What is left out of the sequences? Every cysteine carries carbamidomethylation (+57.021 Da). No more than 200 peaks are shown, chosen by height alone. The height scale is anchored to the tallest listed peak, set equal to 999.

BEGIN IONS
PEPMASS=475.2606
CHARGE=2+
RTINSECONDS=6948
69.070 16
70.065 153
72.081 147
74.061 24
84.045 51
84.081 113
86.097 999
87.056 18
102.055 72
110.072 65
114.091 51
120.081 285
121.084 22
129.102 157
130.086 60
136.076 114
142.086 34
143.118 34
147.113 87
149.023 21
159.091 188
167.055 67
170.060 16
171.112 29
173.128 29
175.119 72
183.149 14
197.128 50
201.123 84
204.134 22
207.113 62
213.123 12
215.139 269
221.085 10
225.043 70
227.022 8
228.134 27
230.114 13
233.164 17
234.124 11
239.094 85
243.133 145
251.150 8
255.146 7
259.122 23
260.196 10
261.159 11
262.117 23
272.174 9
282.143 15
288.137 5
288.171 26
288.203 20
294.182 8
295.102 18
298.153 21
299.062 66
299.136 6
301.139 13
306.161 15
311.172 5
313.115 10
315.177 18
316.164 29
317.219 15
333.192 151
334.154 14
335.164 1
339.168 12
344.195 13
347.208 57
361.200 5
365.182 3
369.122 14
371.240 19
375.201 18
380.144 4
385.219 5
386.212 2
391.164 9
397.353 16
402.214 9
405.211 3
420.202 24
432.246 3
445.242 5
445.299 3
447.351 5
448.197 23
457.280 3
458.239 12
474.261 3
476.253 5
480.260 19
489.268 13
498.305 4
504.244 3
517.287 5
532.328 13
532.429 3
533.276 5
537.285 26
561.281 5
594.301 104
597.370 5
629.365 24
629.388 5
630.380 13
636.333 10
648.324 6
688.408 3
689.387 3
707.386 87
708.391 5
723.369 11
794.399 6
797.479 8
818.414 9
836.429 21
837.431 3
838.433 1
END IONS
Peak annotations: 147.11 (y(1)) | 333.19 (y(2)) | 480.26 (y(3)) | 537.29 (y(4)) | 594.30 (y(5)) | 707.39 (y(6)) | 836.43 (y(7)) | 243.13 (b(2)) | 129.10 (y(1)-H2O) | 130.09 (y(1)-NH3) | 316.16 (y(2)-NH3) | 818.41 (y(7)-H2O) | 215.14 (a(2)) | 143.12 (int IG-CO) | 171.11 (int IG) | 228.13 (int IGG) | 262.12 (int GGF) | 306.16 (int FW-CO) | 334.15 (int FW) | 375.20 (int IGGF) | 448.20 (int GGFW) | 84.05 (imm(E-H2O)) | 84.08 (imm(K-NH3)) | 86.10 (imm(L/I)) | 102.06 (imm(E)) | 120.08 (imm(F)) | 159.09 (imm(W)) | 121.08 (imm(F) M+1) | 708.39 (y(6) M+1) | 837.43 (y(7) M+1) | 838.43 (y(7) M+2)
Interpretation: LEIGGFWK
How sure: almost certain, 99%
Also possible: nothing close
Mass error: -0.3 ppm | Explained intensity: 61% | Bonds covered: 7 of 7

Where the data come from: Organism(s): Schistosoma mansoni. Sample details: material: male posterior third (back end); time: adult, 45 days after mouse infection; sex: male. The peptides come from proteins digested with trypsin.